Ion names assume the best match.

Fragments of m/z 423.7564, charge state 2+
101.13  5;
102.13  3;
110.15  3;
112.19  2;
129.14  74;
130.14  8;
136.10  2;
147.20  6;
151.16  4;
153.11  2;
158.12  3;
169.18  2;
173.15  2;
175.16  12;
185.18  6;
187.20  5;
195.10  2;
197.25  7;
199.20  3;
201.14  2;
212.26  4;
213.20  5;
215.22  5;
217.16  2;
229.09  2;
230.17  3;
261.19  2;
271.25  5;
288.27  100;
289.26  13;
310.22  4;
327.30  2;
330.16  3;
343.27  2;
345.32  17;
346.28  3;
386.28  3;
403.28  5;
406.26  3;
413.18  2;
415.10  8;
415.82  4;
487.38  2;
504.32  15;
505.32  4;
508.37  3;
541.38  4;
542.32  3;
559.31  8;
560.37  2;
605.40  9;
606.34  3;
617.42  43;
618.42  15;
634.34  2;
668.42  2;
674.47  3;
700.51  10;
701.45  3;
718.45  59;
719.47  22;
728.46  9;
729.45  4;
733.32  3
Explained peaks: 101.13 is a1 | 158.12 is y1-NH3 | 175.16 is y1 | 212.26 is b2-H2O | 213.20 is b2-NH3 | 230.17 is b2 | 271.25 is y2-NH3 | 288.27 is y2 | 343.27 is b3 | 386.28 is y3-NH3 | 403.28 is y3 | 415.10 is precursor-H2O++ | 504.32 is y4 | 505.32 is y4 13C | 541.38 is b5-H2O | 559.31 is b5 | 560.37 is b5 13C | 617.42 is y5 | 618.42 is y5 13C | 700.51 is y6-H2O | 718.45 is y6 | 719.47 is y6 13C
Sequence: KTLTDLR (confidence 0.99)
Modifications: none; Molecular formula: C36H67N11O12; Share of listed intensity explained: 58%; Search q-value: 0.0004; Stretches of unproven order: none

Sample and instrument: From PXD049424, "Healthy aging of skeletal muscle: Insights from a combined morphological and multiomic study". The sample was prepared from Homo sapiens. Recorded for this sample: material: skeletal muscle biopsy; clinical group: healthy (no neuromuscular disorder); extract: whole tissue protein lysate, tryptic digest. The enzyme used for digestion was trypsin. The instrument in this experiment was Orbitrap Fusion Lumos; ions were fragmented by HCD. Expect fragment mass errors of up to 0.5 m/z.